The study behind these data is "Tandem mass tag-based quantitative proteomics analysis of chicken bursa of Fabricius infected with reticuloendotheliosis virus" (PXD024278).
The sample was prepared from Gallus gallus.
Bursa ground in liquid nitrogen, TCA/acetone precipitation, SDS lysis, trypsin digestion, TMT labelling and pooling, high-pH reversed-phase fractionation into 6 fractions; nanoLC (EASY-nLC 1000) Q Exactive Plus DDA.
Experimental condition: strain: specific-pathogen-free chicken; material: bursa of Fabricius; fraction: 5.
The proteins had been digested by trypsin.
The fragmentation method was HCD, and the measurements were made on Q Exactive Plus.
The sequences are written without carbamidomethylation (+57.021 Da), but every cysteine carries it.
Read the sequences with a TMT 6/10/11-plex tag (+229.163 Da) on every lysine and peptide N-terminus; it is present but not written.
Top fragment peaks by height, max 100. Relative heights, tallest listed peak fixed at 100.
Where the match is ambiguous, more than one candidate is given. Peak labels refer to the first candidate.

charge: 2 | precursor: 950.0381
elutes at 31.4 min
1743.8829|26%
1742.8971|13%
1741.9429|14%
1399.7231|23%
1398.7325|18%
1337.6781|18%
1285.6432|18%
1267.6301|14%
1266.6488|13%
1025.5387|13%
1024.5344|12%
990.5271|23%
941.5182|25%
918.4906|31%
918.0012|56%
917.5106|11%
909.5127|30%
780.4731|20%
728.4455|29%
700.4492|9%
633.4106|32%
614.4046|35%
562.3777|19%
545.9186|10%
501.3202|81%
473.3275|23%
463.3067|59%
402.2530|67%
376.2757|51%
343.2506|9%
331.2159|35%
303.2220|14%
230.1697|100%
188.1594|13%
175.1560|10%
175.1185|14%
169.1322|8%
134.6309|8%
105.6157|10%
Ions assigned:
whole tag: 230.1697
a1: 303.2220
b1: 331.2159
y1: 376.2757
b2: 402.2530
y2: 463.3067
a3: 473.3275
b3: 501.3202
y3: 562.3777
b4: 614.4046
y4: 633.4106
a5: 700.4492
b5: 728.4455
y5: 780.4731
y6: 909.5127
precursor-17^2+: 941.5182
b7: 990.5271
y7: 1024.5344
y7 M+1: 1025.5387
b9: 1266.6488
y9-18: 1267.6301
y9: 1285.6432
b10: 1337.6781
y10: 1398.7325
Candidates, best first: {"TAVLNFDEFAVSK": "99%"}
Modifications: only the fixed ones
Molecular formula: C82[13C]8H141N17[15N]2O25
Backbone bonds with an ion: 12 of 12
Order taken from the database: none